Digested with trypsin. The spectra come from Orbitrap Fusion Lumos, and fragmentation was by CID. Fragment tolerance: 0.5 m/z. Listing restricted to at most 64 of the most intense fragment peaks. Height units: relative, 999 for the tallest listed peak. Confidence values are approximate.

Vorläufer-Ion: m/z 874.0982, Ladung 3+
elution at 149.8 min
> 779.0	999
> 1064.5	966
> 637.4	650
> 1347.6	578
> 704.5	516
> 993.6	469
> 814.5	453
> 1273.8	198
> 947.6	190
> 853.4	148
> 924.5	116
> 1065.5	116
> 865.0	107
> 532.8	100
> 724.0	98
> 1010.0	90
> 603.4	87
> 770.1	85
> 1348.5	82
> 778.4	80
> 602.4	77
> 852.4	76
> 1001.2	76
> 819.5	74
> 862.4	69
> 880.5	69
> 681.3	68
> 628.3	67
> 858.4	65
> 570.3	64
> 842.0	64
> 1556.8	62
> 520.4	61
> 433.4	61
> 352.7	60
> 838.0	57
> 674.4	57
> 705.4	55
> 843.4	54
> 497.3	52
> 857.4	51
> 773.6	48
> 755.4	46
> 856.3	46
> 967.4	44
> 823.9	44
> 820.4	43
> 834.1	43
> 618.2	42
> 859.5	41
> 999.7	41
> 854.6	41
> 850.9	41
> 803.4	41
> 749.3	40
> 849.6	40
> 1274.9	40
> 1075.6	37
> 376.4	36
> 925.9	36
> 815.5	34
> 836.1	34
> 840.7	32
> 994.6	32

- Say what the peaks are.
  y13^2 = 779.0, b8 = 1064.5, y11^2 = 637.4, b10 = 1347.6, y5 = 704.5, b7 = 993.6, y14^2 = 814.5, y11 = 1273.8, y8 = 947.6, b8 13C = 1065.5, b8^2 = 532.8, y13-H2O^2 = 770.1, b10 13C = 1348.5, a6 = 852.4, y6 = 819.5, b6-H2O = 862.4, b6 = 880.5, y7-H2O = 858.4, y13 = 1556.8, y3 = 520.4, y2 = 433.4, b10^2 = 674.4, y5 13C = 705.4, b12^2 = 773.6, y6 13C = 820.4, b4 = 618.2, b5 = 749.3, y11 13C = 1274.9, y9 = 1075.6, y1 = 376.4, b7 13C = 994.6

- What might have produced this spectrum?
  [+229.1629]-SDGEMMIAPWPTQAGDPSSGK[+229.1629]
Estimated confidence: 99%
Close rivals: none

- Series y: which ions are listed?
  y1, y2, y3, y5, y6, y8, y9, y11, y13 and y14.